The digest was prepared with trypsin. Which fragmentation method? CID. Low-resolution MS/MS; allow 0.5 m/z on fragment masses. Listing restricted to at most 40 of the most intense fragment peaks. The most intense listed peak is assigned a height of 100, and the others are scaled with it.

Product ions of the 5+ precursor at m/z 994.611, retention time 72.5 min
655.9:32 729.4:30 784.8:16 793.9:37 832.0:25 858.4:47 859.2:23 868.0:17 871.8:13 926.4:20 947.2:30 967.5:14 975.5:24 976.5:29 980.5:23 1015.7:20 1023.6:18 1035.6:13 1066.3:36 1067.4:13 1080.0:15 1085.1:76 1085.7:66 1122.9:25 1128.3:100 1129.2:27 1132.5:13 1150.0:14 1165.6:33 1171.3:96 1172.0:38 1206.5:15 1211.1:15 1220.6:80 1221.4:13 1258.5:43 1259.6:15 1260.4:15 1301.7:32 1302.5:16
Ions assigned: 655.9 [b10++], 729.4 [b11++], 793.9 [b12++], 858.4 [b13++], 868.0 [y13++], 871.8 [y20+++], 926.4 [y21+++], 975.5 [y7], 1015.7 [b16++], 1023.6 [y23+++], 1035.6 [y16++], 1066.3 [y24+++ or b8], 1085.1 [y25+++], 1128.3 [y26+++], 1171.3 [y27+++], 1220.6 [y28+++], 1258.5 [y29+++], 1301.7 [y30+++]
ID: KQVHEEWEEDFEEGQEYYEREEGYDEGEEEWEEIYHER picked at isotope +1 (very weak); else KQVHEEWEEDFEEGQEYYER(cit)EEGYDEGEEEWEEIYHER (very weak)